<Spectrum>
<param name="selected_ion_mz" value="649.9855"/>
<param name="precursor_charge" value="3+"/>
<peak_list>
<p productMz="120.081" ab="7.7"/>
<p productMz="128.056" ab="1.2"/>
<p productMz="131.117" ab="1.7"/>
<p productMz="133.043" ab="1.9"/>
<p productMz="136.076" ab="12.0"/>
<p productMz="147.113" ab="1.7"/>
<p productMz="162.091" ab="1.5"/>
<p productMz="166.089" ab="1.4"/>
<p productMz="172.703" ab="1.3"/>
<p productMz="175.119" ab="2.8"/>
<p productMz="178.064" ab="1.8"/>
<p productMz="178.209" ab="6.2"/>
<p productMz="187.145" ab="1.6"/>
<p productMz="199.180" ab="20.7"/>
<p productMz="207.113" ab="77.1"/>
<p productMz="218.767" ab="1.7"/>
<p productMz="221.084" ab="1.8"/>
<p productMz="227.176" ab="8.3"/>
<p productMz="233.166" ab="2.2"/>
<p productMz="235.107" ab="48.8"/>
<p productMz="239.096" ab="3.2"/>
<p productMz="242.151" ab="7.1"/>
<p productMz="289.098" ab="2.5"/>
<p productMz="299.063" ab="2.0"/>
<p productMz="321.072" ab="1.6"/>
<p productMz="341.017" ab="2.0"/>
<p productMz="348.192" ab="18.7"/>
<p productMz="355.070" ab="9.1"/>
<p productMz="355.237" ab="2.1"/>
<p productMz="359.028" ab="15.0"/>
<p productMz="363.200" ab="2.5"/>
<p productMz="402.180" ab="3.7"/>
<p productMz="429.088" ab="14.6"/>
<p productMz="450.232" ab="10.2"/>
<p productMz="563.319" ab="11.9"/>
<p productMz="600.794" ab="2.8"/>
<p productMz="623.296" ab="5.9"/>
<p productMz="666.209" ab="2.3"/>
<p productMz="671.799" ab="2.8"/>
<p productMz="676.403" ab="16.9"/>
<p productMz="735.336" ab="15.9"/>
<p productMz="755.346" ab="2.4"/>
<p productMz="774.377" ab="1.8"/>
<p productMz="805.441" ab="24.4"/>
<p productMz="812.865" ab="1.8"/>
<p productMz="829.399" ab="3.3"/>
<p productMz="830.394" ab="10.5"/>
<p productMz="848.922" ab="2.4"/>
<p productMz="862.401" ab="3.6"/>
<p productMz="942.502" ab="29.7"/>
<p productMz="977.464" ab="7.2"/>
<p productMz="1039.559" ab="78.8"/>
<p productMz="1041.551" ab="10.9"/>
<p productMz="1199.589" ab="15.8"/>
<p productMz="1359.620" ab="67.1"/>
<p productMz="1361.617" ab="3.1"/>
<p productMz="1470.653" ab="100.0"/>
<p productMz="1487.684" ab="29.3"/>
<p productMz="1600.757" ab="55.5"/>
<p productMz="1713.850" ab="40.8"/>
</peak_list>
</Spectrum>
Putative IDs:
#1 SFLLQC(cam)C(cam)PHEILSSTR	almost certain
PTMs: carbamidomethylation on C6 and carbamidomethylation on C7
Chemical formula: C83H134N24O26S2
Monoisotopic mass: 1946.9343 Da
Precursor mass error: +0.2 ppm
Explained intensity: 84%
Backbone bonds with an ion: 13 of 15
Precursor neutral mass: 1946.935 Da
Order not shown by the fragments: S1-F2, S14-T15
Annotated peaks:
y1	175.119
y3	363.200
y4	450.232
y5	563.319
y6	676.403
y7	805.441
y8	942.502
y9	1039.559
y10	1199.589
y11	1359.620
y12	1487.684
y13	1600.757
y14	1713.850
b2	235.107
b3	348.192
y11-NH3 2+	671.799
y12-NH3	1470.653
y12-H2O 2+	735.336
y14-NH3 2+	848.922
a2	207.113
internal LL-CO	199.180
internal LL	227.176
internal LQ	242.151
internal QC(cam)	289.098
internal C(cam)C(cam)	321.072
internal LLQ	355.237
internal LQC(cam)	402.180
imm. F	120.081
imm. C(cam)	133.043

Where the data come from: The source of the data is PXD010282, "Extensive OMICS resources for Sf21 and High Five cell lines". Species in the dataset: Spodoptera frugiperda and Trichoplusia ni. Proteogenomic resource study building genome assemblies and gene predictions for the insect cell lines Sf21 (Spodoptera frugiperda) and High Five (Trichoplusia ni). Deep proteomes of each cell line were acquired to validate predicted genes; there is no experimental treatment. The sample: strain: High Five; material: cells; extract: tryptic peptides, high pH reversed-phase prefractionated; method: MaxQuant Andromeda peak list, HCD FTMS. The proteins were cleaved with trypsin. Charge deconvolution was applied to those fragments whose charge was readable.